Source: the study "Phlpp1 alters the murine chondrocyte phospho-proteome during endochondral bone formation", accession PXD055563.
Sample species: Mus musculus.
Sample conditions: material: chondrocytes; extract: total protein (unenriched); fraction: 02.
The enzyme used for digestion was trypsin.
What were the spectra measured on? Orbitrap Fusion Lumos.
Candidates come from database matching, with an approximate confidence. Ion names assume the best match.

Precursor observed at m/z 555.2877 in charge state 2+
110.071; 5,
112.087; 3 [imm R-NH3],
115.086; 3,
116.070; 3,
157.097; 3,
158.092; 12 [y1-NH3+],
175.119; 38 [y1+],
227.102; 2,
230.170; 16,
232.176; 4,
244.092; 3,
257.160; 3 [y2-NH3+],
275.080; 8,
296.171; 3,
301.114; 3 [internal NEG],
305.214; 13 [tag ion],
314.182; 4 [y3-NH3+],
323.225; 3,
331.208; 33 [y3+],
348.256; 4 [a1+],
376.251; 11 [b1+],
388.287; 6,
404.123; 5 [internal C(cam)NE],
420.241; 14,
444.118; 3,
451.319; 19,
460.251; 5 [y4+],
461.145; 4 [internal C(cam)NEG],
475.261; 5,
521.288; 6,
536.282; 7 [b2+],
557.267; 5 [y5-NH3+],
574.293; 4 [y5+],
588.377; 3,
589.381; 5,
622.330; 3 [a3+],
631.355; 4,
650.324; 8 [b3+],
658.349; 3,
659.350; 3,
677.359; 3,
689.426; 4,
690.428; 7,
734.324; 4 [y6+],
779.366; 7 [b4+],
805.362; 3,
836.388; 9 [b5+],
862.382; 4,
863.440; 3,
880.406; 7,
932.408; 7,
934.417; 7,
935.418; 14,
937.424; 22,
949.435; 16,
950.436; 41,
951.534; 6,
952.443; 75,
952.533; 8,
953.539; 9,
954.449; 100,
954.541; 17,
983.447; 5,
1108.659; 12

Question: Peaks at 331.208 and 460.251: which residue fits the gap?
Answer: The separation is 129.043, consistent with glutamate (E) at residue mass 129.043.

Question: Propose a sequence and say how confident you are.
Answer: (tmtpro)-AC(cam)NEGVR (confident, 99%)

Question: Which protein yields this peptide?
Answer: Ephexin-1 (Ngef, Q8CHT1), residues 453 to 459.

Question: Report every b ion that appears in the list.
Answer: b1, b2, b3, b4 and b5.